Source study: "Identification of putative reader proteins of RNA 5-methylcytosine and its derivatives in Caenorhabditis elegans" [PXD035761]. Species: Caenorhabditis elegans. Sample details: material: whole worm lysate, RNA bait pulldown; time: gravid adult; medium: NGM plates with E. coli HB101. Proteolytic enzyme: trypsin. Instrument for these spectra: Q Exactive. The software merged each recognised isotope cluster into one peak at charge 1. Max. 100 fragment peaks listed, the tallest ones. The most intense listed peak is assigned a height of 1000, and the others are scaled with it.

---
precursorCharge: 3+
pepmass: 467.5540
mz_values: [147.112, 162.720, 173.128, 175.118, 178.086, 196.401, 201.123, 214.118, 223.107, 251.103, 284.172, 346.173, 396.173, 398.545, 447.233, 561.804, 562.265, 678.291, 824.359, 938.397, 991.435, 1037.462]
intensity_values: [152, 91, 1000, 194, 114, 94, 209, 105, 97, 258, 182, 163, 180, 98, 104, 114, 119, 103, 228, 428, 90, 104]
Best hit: YSIVNFDDYHK, 0.99
Mods: none
Formula: C65H89N15O20
Calculated mass: 1399.6408 Da
Backbone bonds with an ion: 8 of 10
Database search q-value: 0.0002
Fragment ions:
- 147.112: y1
- 284.172: y2
- 447.233: y3
- 562.265: y4
- 824.359: y6
- 938.397: y7
- 1037.462: y8
- 251.103: b2
- 346.173: b3-H2O
- 223.107: a2
- 173.128: internal SI-CO
- 201.123: internal SI
- 214.118: internal VN